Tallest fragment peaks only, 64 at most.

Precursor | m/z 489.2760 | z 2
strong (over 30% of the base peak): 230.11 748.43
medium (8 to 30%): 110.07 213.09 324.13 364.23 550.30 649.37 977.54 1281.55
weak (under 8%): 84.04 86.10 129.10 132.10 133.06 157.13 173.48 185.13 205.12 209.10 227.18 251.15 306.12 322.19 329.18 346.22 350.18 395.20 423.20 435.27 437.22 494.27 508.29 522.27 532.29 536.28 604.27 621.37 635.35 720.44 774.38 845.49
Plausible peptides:
* LLHADVVPN - 0.99
Calculated monoisotopic mass: 976.5342 Da; Share of listed intensity explained: 87%; Bonds covered: 7 of 8
Fragment annotation: immonium L/I (86.10), immonium H (110.07), y1 (133.06), int(HA) (209.10), y2-17 (213.09), b2 (227.18), y2 (230.11), int(LH) (251.15), int(LHA) (322.19), int(HAD) (324.13), y3 (329.18), b3-18 (346.22), b3 (364.23), int(HADV) (423.20), b4 (435.27), int(LHAD) (437.22), b5-18 (532.29), b5 (550.30), a6 (621.37), b6 (649.37), a7 (720.44), b7 (748.43), b8 (845.49), precursor (977.54)

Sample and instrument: The material is from Homo sapiens. Conditions of this sample: run type: fraction series; strain: SK-N-MC expressing HLA-A*02:01; material: cells; health: Ewing sarcoma; treatment: untreated; extract: HLA class I peptides (bb7.2 immunoprecipitation); fraction: 5. Sample preparation did not include digestion with a protease. The data come from Orbitrap Fusion.